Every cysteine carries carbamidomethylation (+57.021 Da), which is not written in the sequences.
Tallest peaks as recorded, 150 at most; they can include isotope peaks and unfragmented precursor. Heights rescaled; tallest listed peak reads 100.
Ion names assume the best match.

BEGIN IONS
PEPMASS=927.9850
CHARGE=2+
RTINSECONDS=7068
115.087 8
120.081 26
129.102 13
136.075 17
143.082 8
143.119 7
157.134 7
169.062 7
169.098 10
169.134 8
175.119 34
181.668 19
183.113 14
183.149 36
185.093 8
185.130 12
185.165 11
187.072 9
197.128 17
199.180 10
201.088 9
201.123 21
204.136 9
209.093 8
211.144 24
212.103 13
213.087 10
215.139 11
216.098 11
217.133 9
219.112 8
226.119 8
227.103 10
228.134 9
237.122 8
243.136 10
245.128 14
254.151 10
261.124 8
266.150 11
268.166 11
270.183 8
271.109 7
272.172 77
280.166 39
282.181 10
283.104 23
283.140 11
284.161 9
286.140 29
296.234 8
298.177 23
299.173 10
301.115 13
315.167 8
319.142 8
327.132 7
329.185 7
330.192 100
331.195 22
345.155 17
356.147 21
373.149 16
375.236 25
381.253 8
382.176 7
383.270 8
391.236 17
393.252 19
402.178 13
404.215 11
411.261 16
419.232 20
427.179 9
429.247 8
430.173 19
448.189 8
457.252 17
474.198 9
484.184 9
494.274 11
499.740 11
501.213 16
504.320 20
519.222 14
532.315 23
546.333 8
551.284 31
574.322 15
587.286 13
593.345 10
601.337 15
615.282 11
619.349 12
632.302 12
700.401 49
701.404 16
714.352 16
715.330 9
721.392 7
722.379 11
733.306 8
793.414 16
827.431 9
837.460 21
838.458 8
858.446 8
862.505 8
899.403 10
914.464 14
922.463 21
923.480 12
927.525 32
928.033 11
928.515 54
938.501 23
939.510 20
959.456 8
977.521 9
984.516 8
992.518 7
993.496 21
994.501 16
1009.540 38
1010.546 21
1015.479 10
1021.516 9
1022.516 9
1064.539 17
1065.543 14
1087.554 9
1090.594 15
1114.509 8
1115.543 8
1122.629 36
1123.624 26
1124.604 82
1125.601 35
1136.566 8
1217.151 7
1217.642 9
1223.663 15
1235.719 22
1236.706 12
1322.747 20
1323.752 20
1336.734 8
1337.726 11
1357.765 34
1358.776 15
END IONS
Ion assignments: [(204.136, "y2 +GK"), (404.215, "y4 +AE"), (551.284, "y5 +F"), (714.352, "y6 +Y"), (827.431, "y7 +L"), (914.464, "y8 +S"), (1124.604, "y10 +PL"), (1223.663, "y11 +V"), (187.072, "b2 +EG"), (301.115, "b3 +N"), (448.189, "b4 +F"), (519.222, "b5 +A"), (632.302, "b6 +L"), (129.102, "y1-H2O"), (315.167, "y3-H2O"), (1009.540, "y9-H2O"), (169.062, "b2-H2O"), (283.104, "b3-H2O"), (430.173, "b4-H2O"), (501.213, "b5-H2O"), (615.282, "b6-NH3"), (280.166, "int PLS-H2O"), (298.177, "int PLS"), (319.142, "int GNF"), (381.253, "int ALVP"), (382.176, "int YFA"), (411.261, "int PLSL"), (574.322, "int PLSLY"), (721.392, "int PLSLYF"), (120.081, "immonium F"), (136.075, "immonium Y"), (1010.546, "y9-H2O M+1"), (1125.601, "y10 M+1")]
Hits:
1. EGNFALVPLSLYFAEGK - 0.99
Modifications: none | Monoisotopic mass: 1853.9564 Da | Precursor mass error: -0.5 ppm | Bonds covered: 12 of 16 | Protein: SsrA-binding protein (smpB, P9WGD3) | Location: 103-119

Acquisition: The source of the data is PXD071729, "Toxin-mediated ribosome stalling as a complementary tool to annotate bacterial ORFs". Derived from Mycobacterium tuberculosis H37Rv. Proteolysis: trypsin. The data come from Orbitrap Eclipse.